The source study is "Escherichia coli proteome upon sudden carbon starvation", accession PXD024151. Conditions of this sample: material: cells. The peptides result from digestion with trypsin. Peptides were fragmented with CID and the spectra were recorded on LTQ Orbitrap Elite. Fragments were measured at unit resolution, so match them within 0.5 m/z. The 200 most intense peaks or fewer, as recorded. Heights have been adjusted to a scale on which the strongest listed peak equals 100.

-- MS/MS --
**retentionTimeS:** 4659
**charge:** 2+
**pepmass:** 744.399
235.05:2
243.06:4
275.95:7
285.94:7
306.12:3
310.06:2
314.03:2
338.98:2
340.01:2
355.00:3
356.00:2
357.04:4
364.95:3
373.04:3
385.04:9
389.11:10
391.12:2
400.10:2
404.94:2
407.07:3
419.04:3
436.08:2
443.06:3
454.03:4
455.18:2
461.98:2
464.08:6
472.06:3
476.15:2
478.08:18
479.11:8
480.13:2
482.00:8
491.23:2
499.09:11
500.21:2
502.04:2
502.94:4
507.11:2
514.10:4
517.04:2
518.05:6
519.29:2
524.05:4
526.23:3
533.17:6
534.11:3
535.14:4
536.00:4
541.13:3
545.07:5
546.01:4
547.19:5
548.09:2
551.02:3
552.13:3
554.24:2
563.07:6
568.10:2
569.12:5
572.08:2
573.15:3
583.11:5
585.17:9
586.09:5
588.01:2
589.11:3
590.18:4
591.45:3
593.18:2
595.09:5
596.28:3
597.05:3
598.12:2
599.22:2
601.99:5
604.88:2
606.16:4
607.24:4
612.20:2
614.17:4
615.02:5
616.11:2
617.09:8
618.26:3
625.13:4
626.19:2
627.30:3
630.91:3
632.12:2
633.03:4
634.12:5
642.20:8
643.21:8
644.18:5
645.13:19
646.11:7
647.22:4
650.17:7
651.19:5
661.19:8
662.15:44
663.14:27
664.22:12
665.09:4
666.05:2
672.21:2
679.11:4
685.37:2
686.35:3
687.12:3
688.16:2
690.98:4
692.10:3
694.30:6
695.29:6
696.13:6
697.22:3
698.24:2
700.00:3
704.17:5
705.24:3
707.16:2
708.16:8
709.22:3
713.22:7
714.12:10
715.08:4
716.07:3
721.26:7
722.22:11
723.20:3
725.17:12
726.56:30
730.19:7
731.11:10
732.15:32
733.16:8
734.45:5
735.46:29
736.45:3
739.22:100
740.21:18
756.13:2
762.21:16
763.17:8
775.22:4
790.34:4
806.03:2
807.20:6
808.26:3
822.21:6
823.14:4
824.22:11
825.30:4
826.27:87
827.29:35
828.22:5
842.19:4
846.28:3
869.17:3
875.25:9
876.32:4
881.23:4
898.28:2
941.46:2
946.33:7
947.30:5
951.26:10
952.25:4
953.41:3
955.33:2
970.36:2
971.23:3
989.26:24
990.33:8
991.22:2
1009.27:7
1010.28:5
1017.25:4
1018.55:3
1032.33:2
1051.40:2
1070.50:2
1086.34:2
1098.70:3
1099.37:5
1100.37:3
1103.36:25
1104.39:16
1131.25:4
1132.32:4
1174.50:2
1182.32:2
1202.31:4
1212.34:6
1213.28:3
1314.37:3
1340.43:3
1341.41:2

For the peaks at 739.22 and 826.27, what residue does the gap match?
The two peaks differ by 87.05; this matches serine (S), residue mass 87.03.

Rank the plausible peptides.
  ADVVNYSPGPVITR, secure

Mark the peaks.
739.22 [y7]; 826.27 [y8]; 662.15 [b6]; 827.29 [y8 isotope]; 732.15 [b7-NH3]; 735.46 [p-H2O++]; 1103.36 [y10]; 989.26 [y9]; 645.13 [b6-NH3]; 740.21 [y7 isotope]; 1104.39 [y10 isotope]; 722.22 [y7-NH3]; 499.09 [b5]; 389.11 [y3]; 731.11 [b7-H2O]; 385.04 [b4]; 585.17 [y5]; 875.25 [a9]; 482.00 [b5-NH3]; 642.20 [y6]; 990.33 [y9 isotope]; 733.16 [b7-NH3 isotope]; 285.94 [b3]; 646.11 [b6-NH3 isotope]; 275.95 [y2]; 1099.37 [b11]; 634.12 [a6]; 357.04 [a4]; 723.20 [y7-NH3 isotope]; 1100.37 [b11 isotope]; 846.28 [b8]; 500.21 [b5 isotope]

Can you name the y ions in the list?
y2, y3, y5, y6, y7, y8, y9 and y10.

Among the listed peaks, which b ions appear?
b3, b4, b5, b6, b8 and b11.

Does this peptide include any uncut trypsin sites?
Zero missed sites.